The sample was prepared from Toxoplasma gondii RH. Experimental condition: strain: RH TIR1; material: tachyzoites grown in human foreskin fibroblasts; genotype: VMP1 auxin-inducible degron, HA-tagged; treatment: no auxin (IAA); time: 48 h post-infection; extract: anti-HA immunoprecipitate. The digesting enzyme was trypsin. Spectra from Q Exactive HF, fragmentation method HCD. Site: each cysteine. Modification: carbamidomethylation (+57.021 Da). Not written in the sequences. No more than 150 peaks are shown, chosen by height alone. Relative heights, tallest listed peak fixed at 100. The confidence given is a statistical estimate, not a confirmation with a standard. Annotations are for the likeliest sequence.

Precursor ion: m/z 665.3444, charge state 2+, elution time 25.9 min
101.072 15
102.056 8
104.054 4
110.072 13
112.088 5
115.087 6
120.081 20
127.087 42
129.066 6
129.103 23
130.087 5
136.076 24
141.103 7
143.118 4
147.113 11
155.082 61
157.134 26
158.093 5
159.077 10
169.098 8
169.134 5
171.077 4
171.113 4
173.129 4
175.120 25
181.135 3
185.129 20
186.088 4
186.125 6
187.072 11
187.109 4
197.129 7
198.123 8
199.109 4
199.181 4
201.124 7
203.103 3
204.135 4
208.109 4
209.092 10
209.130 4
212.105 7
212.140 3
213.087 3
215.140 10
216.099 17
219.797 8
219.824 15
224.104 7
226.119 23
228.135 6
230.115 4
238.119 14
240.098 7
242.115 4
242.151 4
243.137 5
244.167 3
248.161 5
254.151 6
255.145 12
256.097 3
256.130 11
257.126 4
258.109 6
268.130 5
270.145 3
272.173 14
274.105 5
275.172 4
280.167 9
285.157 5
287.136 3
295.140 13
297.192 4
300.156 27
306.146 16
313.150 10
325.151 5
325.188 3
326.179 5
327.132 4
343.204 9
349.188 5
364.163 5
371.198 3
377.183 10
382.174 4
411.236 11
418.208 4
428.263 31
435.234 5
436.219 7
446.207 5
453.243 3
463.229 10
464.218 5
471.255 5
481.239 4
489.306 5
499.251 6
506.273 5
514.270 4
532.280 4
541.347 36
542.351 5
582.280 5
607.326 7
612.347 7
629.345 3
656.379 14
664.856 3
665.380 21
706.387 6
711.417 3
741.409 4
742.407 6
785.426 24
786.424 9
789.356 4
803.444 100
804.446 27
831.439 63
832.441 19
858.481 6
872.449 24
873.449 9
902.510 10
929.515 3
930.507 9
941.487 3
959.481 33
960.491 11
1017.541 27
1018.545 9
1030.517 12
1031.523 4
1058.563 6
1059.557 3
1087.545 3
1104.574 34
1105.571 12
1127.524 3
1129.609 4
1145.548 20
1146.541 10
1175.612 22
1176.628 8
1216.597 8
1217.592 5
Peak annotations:
175.120	y1
272.173	y2
506.273	y4
607.326	y5
706.387	y6
803.444	y7
902.510	y8
1017.541	y9
1104.574	y10
1175.612	y11
155.082	b2
226.119	b3
313.150	b4
158.093	y1-NH3
255.145	y2-NH3
326.179	y3-NH3
785.426	y7-H2O
1087.545	y10-NH3
208.109	b3-H2O
295.140	b4-H2O
127.087	a2
198.123	a3
285.157	a4
238.119	internal-PAS-H2O
256.130	internal-PAS
274.105	internal-ASS(fo)
532.280	internal-PVTYA
112.088	imm(R-NH3)
136.076	imm(Y)
786.424	y7-H2O isotope
804.446	y7 isotope
1018.545	y9 isotope
1105.571	y10 isotope
Putative peptide: GPASS(fo)VPVTYAPR
Conf.: very weak
Close rivals: GPASSVPVT(fo)YAPR, very weak
The fragments leave the site open.